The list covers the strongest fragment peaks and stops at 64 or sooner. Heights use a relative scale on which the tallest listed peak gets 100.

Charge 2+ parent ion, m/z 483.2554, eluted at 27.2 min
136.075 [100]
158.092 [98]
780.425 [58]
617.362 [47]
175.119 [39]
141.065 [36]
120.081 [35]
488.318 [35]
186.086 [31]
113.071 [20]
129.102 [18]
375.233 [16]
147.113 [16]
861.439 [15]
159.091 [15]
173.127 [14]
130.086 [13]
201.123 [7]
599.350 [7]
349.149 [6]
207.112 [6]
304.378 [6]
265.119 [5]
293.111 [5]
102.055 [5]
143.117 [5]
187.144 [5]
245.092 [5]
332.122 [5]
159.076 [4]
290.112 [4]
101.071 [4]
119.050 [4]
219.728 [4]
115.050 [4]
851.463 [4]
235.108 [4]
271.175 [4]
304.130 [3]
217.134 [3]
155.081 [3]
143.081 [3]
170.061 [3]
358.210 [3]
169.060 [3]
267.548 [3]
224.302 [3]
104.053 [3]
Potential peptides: {"NAYELSLR": "99%"}
Modified residues: none | Elemental formula: C42H68N12O14 | Monoisotopic mass: 964.4978 Da | Precursor mass error: -1.6 ppm
Matched peaks: 102.055 is imm(E), 136.075 is imm(Y), 158.092 is a2, 169.060 is b2-NH3, 173.127 is internal LS-CO, 175.119 is y1, 186.086 is b2, 201.123 is internal LS, 207.112 is internal AY-CO, 235.108 is internal AY, 265.119 is internal YE-CO, 271.175 is y2-NH3, 293.111 is internal YE, 332.122 is b3-NH3, 349.149 is b3, 358.210 is y3-NH3, 375.233 is y3, 488.318 is y4, 599.350 is y5-H2O, 617.362 is y5, 780.425 is y6, 851.463 is y7

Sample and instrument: Derived from Prorocentrum donghaiense. Conditions of this sample: material: cells (field phytoplankton); setting: coastal sea, dinoflagellate bloom area; extract: tryptic peptides, high-pH reversed-phase fraction. Enzyme: trypsin. Spectra from Q Exactive HF, fragmentation method HCD.